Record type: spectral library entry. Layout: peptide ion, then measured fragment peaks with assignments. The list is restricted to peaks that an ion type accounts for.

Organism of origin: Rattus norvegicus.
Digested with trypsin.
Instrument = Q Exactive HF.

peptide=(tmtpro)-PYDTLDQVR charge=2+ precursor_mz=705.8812
136.076[35] [immonium Y]
158.092[20] [y1-17]
175.119[108] [y1]
305.215[51] [tag ion]
402.246[244] [y3]
680.357[118] [b3]
696.875[19] [parent-18^2+]
731.405[258] [y6]
781.405[20] [b4]
846.431[25] [y7]
866.496[26] [a5]
894.490[23] [b5]
1009.516[141] [b6]
1137.576[26] [b7]
1410.755[999] [parent]
Est. probability: 0.99

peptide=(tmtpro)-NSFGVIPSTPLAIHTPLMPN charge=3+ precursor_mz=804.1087
110.071[106] [immonium H]
120.081[102] [immonium F]
167.081[82] [int(PS-18)]
183.149[34] [int(IP-28)]
185.092[31] [int(PS)]
211.144[55] [int(IP)]
213.087[95] [y2-17]
230.113[693] [y2]
239.114[54] [int(HT)]
282.181[52] [int(PLA)]
305.214[30] [tag ion]
361.154[50] [y3]
419.257[52] [b1]
506.289[90] [b2]
532.323[38] [int(PLAIH)]
567.313[44] [int(PSTPLA)]
571.291[49] [y5]
633.371[75] [int(PLAIHT)]
653.358[92] [b3]
710.379[773] [b4]
781.452[251] [a5]
809.447[999] [b5]
894.535[46] [a6]
922.531[627] [b6]
1189.651[50] [b9-18]
1203.654[83] [y11]
1207.663[71] [b9]
1471.766[30] [y14-17]
1488.790[98] [y14]
1601.920[45] [b13]
1738.978[50] [b14]
1840.026[69] [b15]
Est. probability: 0.99

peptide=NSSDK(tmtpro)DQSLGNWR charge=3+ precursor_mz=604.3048
157.061[200] [int(SS-18)]
159.092[67] [immonium W]
174.087[242] [a2]
175.071[60] [int(SS)]
175.119[203] [y1]
184.072[51] [b2-18]
185.056[63] [b2-17]
202.082[212] [b2]
203.066[43] [int(SD)]
244.093[70] [int(DQ)]
272.088[62] [b3-17]
305.214[304] [tag ion]
344.172[82] [y2-17]
475.240[69] [y3]
515.236[43] [y4-17]
532.263[567] [y4]
548.337[198] [int(DK(tmtpro))]
635.368[114] [int(SDK(tmtpro))]
645.347[460] [y5]
663.364[135] [int(DK(tmtpro)D)]
714.370[42] [y6-18]
732.379[999] [y6]
750.395[176] [int(SDK(tmtpro)D)]
819.416[59] [b5-17]
842.427[46] [y7-18]
843.410[404] [y7-17]
860.437[417] [y7]
958.439[54] [y8-17]
975.464[341] [y8]
1407.768[175] [y9]
1522.793[158] [y10]
1609.826[239] [y11]
Est. probability: 0.99